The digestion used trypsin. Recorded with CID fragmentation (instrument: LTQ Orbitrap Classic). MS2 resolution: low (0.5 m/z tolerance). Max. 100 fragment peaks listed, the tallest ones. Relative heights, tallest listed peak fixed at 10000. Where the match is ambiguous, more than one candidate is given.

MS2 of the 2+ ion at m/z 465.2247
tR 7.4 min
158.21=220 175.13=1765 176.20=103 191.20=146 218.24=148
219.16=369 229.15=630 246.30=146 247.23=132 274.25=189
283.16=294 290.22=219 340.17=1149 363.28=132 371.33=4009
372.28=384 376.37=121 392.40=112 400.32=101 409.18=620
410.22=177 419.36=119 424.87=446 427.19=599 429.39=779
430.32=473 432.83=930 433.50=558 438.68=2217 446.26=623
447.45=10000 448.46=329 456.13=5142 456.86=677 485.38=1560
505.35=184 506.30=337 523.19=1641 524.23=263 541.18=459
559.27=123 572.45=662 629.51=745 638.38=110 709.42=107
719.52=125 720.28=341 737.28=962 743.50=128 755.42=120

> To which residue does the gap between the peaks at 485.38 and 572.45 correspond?
The residue matching the gap of 87.07 is serine (S), residue mass 87.03.

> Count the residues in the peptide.
The peptide has 9 residues.

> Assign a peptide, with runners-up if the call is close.
EGNGSNPVR
Assignment confidence: confident

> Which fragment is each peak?
y1 (175.13), y3 (371.33), y4 (485.38), y5 (572.45), y6 (629.51), y1-17 (158.21), b3-18 (283.16), b4-18 (340.17), b5-18 (427.19), b6-18 (541.18), b8-18 (737.28), precursor-18^2+ (456.13)

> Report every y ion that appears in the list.
y1, y3, y4, y5 and y6.

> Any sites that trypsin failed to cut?
None.

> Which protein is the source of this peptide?
Superoxide dismutase (sodB, A0A174I3E0), residues 153 to 161 (not unique: other genes encoding it, 6).

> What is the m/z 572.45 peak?
The ion y5 gives the peak at m/z 572.45; it corresponds to the last 5 residues (SNPVR), charge 1+.